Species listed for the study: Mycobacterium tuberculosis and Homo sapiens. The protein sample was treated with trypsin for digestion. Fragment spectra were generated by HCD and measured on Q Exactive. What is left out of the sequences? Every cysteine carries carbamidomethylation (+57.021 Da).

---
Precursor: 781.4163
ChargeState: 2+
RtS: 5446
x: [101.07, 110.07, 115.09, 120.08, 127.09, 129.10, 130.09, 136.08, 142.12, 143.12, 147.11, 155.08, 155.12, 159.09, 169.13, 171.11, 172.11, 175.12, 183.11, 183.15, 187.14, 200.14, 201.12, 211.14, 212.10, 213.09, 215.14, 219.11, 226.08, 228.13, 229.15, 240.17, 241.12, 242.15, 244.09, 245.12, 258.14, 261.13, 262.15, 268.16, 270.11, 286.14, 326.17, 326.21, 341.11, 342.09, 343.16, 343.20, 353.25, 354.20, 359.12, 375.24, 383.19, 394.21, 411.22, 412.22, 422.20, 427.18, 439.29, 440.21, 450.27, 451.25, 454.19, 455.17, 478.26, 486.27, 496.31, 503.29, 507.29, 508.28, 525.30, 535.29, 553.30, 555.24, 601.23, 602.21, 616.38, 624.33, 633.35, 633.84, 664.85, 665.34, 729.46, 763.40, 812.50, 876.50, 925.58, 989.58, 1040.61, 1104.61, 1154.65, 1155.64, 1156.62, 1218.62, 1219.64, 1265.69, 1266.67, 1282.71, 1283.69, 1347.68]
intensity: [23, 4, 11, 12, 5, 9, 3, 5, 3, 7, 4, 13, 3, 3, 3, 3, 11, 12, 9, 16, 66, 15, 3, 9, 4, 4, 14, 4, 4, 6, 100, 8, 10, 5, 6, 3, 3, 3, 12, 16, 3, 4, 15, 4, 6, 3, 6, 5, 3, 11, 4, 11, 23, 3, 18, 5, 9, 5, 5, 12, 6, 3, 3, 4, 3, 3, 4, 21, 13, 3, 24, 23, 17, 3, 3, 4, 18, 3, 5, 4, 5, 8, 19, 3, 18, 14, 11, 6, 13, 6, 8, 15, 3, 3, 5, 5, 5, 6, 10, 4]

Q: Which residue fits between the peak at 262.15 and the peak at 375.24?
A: The residue matching the gap of 113.09 is leucine or isoleucine (L/I), residue mass 113.08.

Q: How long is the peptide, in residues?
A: Residue count: 13.

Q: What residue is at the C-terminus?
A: R = arginine.

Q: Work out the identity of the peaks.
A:
175.12 y1 +R
262.15 y2 +S
375.24 y3 +L
503.29 y4 +Q
616.38 y5 +L
729.46 y6 +L
876.50 y7 +M[Oxidation]
989.58 y8 +I
1104.61 y9 +D
1219.64 y10 +N[Deamidated]
1347.68 y11 +Q
215.14 b2 +TI
343.20 b3 +Q
245.12 y2-17
486.27 y4-17
812.50 y7-64
925.58 y8-64
1040.61 y9-64
1155.64 y10-64
1283.69 y11-64
665.34 y11-18^2
326.17 b3-17
440.21 b4-18
555.24 b5-18
187.14 a2
359.12 QN[Deamidated]D internal
101.07 imm Q

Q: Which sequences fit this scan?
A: {"TIQN[Deamidated]DIM[Oxidation]LLQLSR": "99%"}

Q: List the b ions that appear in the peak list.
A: b2 and b3.

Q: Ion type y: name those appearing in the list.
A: y1, y2, y3, y4, y5, y6, y7, y8, y9, y10 and y11.

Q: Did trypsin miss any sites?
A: The peptide contains none.

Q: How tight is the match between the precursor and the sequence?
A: Error in ppm: -0.1 (calculated m/z 781.4163).